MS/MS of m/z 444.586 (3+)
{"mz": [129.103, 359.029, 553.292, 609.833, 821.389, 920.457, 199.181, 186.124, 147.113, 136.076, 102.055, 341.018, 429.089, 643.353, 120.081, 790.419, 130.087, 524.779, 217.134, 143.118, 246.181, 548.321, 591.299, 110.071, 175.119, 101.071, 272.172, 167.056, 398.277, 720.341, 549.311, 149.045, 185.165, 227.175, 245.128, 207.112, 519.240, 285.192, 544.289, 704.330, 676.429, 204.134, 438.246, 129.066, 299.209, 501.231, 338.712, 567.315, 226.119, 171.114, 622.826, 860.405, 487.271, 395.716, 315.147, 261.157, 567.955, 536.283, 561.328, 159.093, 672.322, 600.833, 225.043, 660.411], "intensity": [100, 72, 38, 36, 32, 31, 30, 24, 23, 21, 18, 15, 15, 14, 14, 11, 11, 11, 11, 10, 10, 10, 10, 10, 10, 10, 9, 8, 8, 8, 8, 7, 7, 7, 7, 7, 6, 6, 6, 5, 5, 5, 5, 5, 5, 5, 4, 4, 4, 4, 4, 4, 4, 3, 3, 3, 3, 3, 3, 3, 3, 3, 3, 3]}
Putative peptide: ILGKVTESEEVK (confidence 0.99)
Modified residues: none
Calculated monoisotopic mass: 1330.7344 Da
Backbone bonds with an ion: 9 of 11
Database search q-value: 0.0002
Precursor neutral mass: 1330.736 Da
Order not shown by the fragments: S8-E10
Assigned peaks: y1-H2O = 129.103; y10^2+ = 553.292; y11^2+ = 609.833; y7 = 821.389; y8 = 920.457; a2 = 199.181; y1 = 147.113; Imm-E = 102.055; y1-NH3 = 130.087; y9^2+ = 524.779; y2 = 246.181; y5 = 591.299; int LGKV = 398.277; y6 = 720.341; b2 = 227.175; int GKV = 285.192; y10-H2O^2+ = 544.289; int LGK = 299.209; y11-H2O^2+ = 600.833

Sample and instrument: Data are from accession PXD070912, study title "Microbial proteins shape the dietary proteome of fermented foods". Recorded for this sample: material: tempeh; extract: SDS lysate, S-Trap tryptic peptides. The peptides result from digestion with trypsin. MS2 spectra: HCD, acquired on Orbitrap Exploris 480.